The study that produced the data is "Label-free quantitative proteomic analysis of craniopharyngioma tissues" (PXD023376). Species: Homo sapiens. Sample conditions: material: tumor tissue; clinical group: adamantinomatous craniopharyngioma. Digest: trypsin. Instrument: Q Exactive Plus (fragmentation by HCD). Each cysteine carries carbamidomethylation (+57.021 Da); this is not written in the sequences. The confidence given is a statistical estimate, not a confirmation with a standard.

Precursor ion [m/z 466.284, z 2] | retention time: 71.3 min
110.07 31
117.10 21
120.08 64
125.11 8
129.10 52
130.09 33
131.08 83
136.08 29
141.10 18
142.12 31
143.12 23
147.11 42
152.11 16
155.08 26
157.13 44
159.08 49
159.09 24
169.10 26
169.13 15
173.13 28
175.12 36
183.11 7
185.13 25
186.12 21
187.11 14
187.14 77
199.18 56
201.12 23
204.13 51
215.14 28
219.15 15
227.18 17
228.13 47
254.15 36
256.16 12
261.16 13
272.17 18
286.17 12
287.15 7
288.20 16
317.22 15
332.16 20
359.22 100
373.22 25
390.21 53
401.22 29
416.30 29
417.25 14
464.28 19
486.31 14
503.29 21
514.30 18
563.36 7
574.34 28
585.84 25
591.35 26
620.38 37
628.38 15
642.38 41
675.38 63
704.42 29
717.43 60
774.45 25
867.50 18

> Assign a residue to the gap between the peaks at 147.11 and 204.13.
The interval measures 57.02 and matches glycine (G), residue mass 57.02.

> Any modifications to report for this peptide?
No modifications to list.

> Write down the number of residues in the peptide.
The peptide is 9 residues long.

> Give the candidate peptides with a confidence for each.
1. LTPGVFIGK - high

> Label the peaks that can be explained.
359.22 [y7²⁺], 187.14 [a2], 120.08 [imm. F], 717.43 [y7], 129.10 [y1-H2O], 204.13 [y2], 147.11 [y1], 620.38 [y6], 254.15 [int. PGV], 130.09 [y1-NH3], 401.22 [int. PGVF], 215.14 [b2], 186.12 [y2-H2O], 464.28 [y4], 514.30 [int. PGVFI], 317.22 [y3], 187.11 [y2-NH3], 417.25 [int. GVFI], 563.36 [y5]

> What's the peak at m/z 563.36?
Identity of m/z 563.36: y5 - the last 5 residues (VFIGK), charge 1+.

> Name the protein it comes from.
Periostin (POSTN, Q15063), residues 567 to 575.

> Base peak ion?
m/z 359.22 is labelled y7²⁺, which refers to the last 7 residues (PGVFIGK), charge 2+.